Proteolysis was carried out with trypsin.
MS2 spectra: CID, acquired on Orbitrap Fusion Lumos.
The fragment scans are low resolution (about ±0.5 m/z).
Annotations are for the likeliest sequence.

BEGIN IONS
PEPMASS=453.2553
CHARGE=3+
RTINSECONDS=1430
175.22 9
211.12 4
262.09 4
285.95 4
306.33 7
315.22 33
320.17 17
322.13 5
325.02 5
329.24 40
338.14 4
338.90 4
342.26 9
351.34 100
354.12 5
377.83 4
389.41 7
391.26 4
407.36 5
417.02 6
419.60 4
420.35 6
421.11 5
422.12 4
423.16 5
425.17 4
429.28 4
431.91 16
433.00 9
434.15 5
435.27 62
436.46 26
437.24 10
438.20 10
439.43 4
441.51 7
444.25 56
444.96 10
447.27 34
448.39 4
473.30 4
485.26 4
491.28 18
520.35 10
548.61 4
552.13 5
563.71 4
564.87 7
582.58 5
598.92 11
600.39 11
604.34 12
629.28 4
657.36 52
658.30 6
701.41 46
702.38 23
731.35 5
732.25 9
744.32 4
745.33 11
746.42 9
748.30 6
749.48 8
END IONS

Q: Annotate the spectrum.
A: {"y6++": 351.34, "b3": 657.36, "y6": 701.41, "b3++": 329.24, "precursor-H2O+++": 447.27, "y6 13C": 702.38, "y4": 491.28, "y5": 604.34, "b2": 520.35, "y1": 175.22, "y6-H2O++": 342.26, "b3 13C": 658.30, "b4++": 377.83, "y2": 262.09}

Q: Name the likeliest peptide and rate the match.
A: (tmtpro)-QSHPLTQSR, high, 99%

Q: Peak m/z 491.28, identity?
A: m/z 491.28 = y4; the last 4 residues (TQSR), charge 1+.

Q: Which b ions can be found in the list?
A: b2, b3 and b4.

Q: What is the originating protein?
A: Tensin-1 (TNS1, Q9HBL0), residues 880 to 888.

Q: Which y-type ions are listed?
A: y1, y2, y4, y5 and y6.